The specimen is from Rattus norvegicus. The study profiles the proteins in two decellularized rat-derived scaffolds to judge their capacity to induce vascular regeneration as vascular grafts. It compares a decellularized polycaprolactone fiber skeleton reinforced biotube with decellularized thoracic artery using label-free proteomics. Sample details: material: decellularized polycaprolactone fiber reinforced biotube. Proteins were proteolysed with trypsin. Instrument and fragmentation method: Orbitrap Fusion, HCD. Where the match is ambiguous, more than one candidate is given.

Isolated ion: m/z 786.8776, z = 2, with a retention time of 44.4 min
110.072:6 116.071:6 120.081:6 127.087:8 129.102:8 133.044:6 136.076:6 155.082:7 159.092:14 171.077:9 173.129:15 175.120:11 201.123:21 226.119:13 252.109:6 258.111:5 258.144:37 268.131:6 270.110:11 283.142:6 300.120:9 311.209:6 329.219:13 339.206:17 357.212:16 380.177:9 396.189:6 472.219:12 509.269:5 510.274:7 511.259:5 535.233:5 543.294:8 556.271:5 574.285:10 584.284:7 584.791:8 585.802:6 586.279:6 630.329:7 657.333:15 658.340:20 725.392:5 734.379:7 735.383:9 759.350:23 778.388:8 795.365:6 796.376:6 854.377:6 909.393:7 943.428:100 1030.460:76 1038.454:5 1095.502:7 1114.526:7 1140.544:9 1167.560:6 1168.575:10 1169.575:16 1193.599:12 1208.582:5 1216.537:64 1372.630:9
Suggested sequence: TVGVWSPSPPTC(cam)ER (prob. 99%)
Formula: C68H105N19O22S | Monoisotopic mass: 1571.7402 Da | Explained intensity: 55% | Cleavages seen: 7 of 13 | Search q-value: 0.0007 | Species: Rattus norvegicus | Precursor neutral mass: 1571.741 Da | Order taken from the database: T1-V2, P7-S8, P9-E13
Peak identities: imm C(cam) at 133.044, imm W at 159.092, a2 at 173.129, y1 at 175.120, b2 at 201.123, b3 at 258.144, a4 at 329.219, b4-H2O at 339.206, b4 at 357.212, y8(2+) at 472.219, b5 at 543.294, b6 at 630.329, y6 at 759.350, y8 at 943.428, y9 at 1030.460, y10 at 1216.537, y12 at 1372.630